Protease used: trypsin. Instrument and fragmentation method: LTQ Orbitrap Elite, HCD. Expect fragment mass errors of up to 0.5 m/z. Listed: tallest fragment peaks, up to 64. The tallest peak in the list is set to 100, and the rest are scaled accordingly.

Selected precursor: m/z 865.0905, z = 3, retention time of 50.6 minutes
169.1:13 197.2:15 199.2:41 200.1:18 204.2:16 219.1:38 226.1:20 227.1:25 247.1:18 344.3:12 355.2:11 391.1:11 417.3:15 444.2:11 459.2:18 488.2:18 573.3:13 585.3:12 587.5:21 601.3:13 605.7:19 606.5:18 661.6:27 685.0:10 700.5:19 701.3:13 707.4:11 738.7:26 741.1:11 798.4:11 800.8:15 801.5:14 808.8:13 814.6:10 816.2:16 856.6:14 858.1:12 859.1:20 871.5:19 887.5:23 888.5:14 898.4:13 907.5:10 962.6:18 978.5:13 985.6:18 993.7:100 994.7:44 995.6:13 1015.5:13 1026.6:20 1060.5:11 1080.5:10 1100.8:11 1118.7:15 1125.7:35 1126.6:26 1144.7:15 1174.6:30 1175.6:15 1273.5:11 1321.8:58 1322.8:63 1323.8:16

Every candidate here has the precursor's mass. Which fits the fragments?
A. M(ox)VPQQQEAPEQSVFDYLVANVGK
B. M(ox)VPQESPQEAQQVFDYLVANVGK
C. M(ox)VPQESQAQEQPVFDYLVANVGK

Choose C, M(ox)VPQESQAQEQPVFDYLVANVGK. Count of matched b and y ions: 9 for A, 11 for B and 16 for C.

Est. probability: 0.99
Fragment assignments: [(204.2, "y2"), (417.3, "y4"), (488.2, "y5"), (587.5, "y6"), (700.5, "y7"), (978.5, "y9"), (1125.7, "y10"), (1321.8, "y12"), (661.6, "y12++"), (247.1, "b2"), (344.3, "b3"), (601.3, "b5"), (887.5, "b8"), (1015.5, "b9"), (798.4, "b7-H2O"), (219.1, "a2"), (888.5, "b8 iso1"), (1126.6, "y10 iso1")]